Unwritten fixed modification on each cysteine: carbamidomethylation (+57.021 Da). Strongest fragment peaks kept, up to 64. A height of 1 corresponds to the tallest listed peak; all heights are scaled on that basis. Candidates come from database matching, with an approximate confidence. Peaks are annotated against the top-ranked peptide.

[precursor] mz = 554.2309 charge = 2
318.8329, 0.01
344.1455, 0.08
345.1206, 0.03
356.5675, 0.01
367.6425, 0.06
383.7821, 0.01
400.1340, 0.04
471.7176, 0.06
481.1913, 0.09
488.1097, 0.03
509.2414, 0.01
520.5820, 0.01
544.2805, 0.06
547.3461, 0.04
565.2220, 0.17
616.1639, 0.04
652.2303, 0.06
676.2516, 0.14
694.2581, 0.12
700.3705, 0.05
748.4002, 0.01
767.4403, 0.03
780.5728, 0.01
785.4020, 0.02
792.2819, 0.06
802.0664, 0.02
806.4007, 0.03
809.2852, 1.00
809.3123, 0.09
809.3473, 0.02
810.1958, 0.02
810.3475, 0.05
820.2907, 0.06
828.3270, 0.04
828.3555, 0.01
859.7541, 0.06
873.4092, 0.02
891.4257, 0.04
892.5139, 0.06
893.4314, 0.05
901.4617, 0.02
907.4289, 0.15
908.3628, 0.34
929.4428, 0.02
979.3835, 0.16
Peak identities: 344.1455 is int VDE; 481.1913 is y7-H2O 2+; 565.2220 is y3; 676.2516 is y4-H2O; 694.2581 is y4; 809.2852 is y5; 908.3628 is y6; 979.3835 is y7
Peptide candidates: {"GAAVDEY[+79.9663]FR": "99%"}
Mods: phosphorylation on Y7
Molecular formula: C46H67N12O18P
Calculated monoisotopic mass: 1106.4434 Da
Precursor error: +3.5 ppm
Residues the ladder does not order: G1-A2, Y7-R9

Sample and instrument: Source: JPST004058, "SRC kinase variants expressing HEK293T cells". The analysed material came from Homo sapiens. The sample: strain: HEK293T; material: cell lysate; extract: TiO2 phosphopeptide enrichment. The peptides come from proteins digested with trypsin.